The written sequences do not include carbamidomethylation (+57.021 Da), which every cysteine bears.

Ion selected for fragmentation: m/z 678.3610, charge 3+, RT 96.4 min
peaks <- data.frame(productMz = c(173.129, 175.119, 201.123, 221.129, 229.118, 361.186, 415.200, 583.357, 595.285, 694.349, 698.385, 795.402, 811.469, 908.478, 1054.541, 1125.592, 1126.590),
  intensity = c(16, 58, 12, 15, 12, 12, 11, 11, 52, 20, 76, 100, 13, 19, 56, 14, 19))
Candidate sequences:
* VRDVIDLAGDAITVYAGER, 99%
Calculated mass: 2032.0589 Da; Precursor error: +1.1 ppm; Intensity explained: 84%; Precursor neutral mass: 2032.061 Da; Order taken from the database: V1-I5, A8-A11, Y15-A16, G17-E18
Explained peaks: 175.119 y1 +R; 361.186 y3 +GE; 595.285 y5 +YA; 694.349 y6 +V; 795.402 y7 +T; 908.478 y8 +I; 583.357 b5; 698.385 b6 +D; 811.469 b7 +L; 1125.592 b11; 173.129 internal-TV-CO; 201.123 internal-TV; 229.118 internal-ID; 1126.590 b11 iso1

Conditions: Taxonomy: Microbacterium sp. LEw-1055. Sample details: strain: Viu22. The digest was prepared with trypsin. The instrument was Q Exactive HF.